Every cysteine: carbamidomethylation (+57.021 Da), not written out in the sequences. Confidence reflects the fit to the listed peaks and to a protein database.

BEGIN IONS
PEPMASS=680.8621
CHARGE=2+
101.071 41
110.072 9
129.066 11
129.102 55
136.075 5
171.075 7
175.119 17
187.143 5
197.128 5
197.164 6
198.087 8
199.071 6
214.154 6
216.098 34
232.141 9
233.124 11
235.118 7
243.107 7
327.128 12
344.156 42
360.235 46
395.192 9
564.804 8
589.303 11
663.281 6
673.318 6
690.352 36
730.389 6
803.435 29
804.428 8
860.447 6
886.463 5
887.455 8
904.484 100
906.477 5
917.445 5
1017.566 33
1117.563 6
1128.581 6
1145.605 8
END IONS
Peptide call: TNQITITNDKGR - very strong, 99%
Modified residues: none
Formula: C55H97N19O21
Calculated mass: 1359.7106 Da
Precursor mass error: -0.7 ppm
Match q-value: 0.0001
Protein match: Heat shock 70 kDa protein (hsps-1, Q01233)
Location: 497-508
Taxon: Neurospora crassa
Stretches of unproven order: T1-N2
Peak assignments: y1 at 175.119, y2 at 232.141, y3 at 360.235, y5 at 589.303, y6 at 690.352, y7 at 803.435, y8 at 904.484, y9 at 1017.566, b2 at 216.098, b3 at 344.156, b8 at 886.463, y8-17 at 887.455, y10-17^2 at 564.804, b2-18 at 198.087, b2-17 at 199.071, b3-17 at 327.128, internal NQ at 243.107, imm. Q at 101.071

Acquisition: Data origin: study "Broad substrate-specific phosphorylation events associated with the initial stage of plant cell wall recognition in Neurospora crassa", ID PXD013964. Species: Neurospora crassa. Conditions of this sample: strain: FGSC 2489; genotype: wild type; medium: Vogel's salts, pre-grown on 2% sucrose; treatment: glucomannodextrins; dose: 2 mM; time: 2 minute. Proteolysis was carried out with trypsin. Tandem mass spectra were obtained on Q Exactive.